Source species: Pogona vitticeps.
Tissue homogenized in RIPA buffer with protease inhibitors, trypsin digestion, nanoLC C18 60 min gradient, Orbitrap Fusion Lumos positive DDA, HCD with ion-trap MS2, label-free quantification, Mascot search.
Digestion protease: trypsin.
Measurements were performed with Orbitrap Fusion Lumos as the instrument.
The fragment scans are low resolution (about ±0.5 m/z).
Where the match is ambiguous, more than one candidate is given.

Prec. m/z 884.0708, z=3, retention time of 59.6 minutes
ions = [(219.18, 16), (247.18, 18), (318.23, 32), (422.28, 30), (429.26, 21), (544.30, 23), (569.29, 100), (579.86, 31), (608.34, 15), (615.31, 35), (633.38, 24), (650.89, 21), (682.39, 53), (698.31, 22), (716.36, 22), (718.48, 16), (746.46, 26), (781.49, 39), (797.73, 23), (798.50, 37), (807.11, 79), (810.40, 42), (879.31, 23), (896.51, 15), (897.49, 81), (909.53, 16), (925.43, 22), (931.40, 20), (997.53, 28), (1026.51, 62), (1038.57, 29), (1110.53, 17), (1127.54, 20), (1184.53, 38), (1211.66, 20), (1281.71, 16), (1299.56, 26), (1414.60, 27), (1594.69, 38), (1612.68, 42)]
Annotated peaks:
| m/z | ion |
|---|---|
| 422.28 | y3 |
| 569.29 | y4 |
| 682.39 | y5 |
| 810.40 | y6 |
| 897.49 | y7 |
| 1026.51 | y8 |
| 1127.54 | y9 |
| 1184.53 | y10 |
| 1299.56 | y11 |
| 1414.60 | y12 |
| 1612.68 | y14 |
| 807.11 | y14^2 |
| 247.18 | b2 |
| 318.23 | b3 |
| 633.38 | b6 |
| 746.46 | b7 |
| 909.53 | b8 |
| 1038.57 | b9 |
| 615.31 | b6-18 |
| 219.18 | a2 |
| 718.48 | a7 |
| 1110.53 | y19^2 or y9-17 |
Candidates:
#1 FVAISDIYEPTDDGTESQIFC[+57.0215]SR: confident
Mods: carbamidomethylation on C21; Elemental formula: C115H172N28O42S; Calculated monoisotopic mass: 2649.1905 Da; Mass error: +0.0 ppm; Explained intensity: 66%; Cleavages seen: 16 of 22; Protein match: Rab GDP dissociation inhibitor (GDI1, A0A6J0TM46); Location: 380-402; Precursor neutral mass: 2649.191 Da; Order not shown by the fragments: F1-V2, I4-D6, P10-T11, C21-R23